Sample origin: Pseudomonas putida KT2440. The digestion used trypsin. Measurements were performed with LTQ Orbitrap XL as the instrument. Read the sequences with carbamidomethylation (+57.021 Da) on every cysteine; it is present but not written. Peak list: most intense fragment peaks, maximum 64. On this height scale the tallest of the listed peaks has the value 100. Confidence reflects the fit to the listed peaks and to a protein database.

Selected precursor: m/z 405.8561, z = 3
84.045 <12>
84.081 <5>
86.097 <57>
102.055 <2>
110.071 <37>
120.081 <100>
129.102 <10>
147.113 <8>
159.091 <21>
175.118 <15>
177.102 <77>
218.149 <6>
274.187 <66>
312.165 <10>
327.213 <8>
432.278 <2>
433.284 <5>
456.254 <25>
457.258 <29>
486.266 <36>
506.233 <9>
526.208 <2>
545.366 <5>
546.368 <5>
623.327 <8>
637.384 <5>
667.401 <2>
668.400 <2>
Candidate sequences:
* GFDSWHPDVR	99%
Chemical formula: C55H74N16O16 | Theoretical neutral mass: 1214.5469 Da | Share of listed intensity explained: 67% | Bond coverage: 5 of 9 | Source protein: oligopeptidase A (prlC, Q88RN3) | Location: 385-394 | Species: Pseudomonas putida | Neutral mass: 1214.546 Da | Stretches of unproven order: G1-F2, D3-W5, P7-D8
Fragment matches: y1 175.118; y2 274.187; y4 486.266; y5 623.327; y5++ 312.165; y8++ 506.233; a2 177.102; H immonium 110.071; F immonium 120.081; W immonium 159.091